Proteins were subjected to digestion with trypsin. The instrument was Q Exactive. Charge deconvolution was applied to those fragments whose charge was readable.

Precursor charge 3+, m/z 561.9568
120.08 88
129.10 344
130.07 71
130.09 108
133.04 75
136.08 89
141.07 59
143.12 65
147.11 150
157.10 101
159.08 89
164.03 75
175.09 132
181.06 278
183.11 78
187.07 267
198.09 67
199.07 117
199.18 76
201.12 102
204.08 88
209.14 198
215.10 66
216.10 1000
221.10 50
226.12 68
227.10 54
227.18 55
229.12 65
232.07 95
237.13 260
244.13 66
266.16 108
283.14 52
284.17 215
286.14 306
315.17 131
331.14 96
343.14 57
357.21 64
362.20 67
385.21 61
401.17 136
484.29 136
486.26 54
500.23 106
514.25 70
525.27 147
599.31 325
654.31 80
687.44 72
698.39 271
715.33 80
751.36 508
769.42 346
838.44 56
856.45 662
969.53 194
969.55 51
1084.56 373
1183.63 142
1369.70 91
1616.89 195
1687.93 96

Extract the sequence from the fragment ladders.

In neutral form, the 3+ precursor at m/z 561.9568 has a mass of 1682.849 Da.

y ions: C-terminus first, starting mass water plus a proton (19.018):
y1 147.11: +128.09 = K
y2 284.17: +137.06 = H
y4 484.29: +200.12 = a gap (could be L/I + S, or T + V, in either order)
y5 599.31: +115.02 = D
y6 698.39: +99.08 = V
y7 769.42: +71.03 = A
y8 856.45: +87.03 = S
y9 969.53: +113.08 = L/I
y10 1084.56: +115.03 = D
y11 1183.63: +99.07 = V
y 1369.70: +186.07 = a gap (could be W, or A + D, or E + G, in either order)
The gap from the last y ion to the whole peptide (MH+) is 314.16, which corresponds to a gap (could be K + W, or Q + W, in either order)

Start at 1.007 (a proton) and follow the b series from the N-terminus:
b2 216.10: +215.09 = a gap (could be N + T, or Q + S, in either order)
b3 315.17: +99.07 = V
b 715.33: +400.16 = an unassigned stretch

Reading, N- to C-terminus: <gap 215.09>V<gap 186.07>VDLSAVD<gap 200.12>HK (unresolved stretches are given as masses). L is written for L/I.

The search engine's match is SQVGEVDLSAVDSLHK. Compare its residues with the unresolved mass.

SQ weighs 215.091, for the gap of 215.09.
GE weighs 186.064, for the gap of 186.07.
SL weighs 200.116, for the gap of 200.12.
The whole peptide comes to 1682.848 Da, against 1682.849 measured.

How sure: almost certain
Peak assignments: b2 216.10, y8 856.45, y10 1084.56, y7 769.42, y1-H2O 129.10, y5 599.31, int. VGE 286.14, y6 698.39, int. GE 187.07, y2 284.17, y9 969.53, y1 147.11, y11 1183.63, int. GEVD 401.17, y4 484.29, b3 315.17, b2-NH3 199.07, y1-NH3 130.09, y2-H2O 266.16, int. LS 201.12, int. VG 157.10, y13 1369.70, int. SA 159.08, b7 715.33, int. LS-H2O 183.11, b2-H2O 198.09, int. VD 215.10, int. EV 229.12, int. VGEV 385.21, int. SA-H2O 141.07, y8-H2O 838.44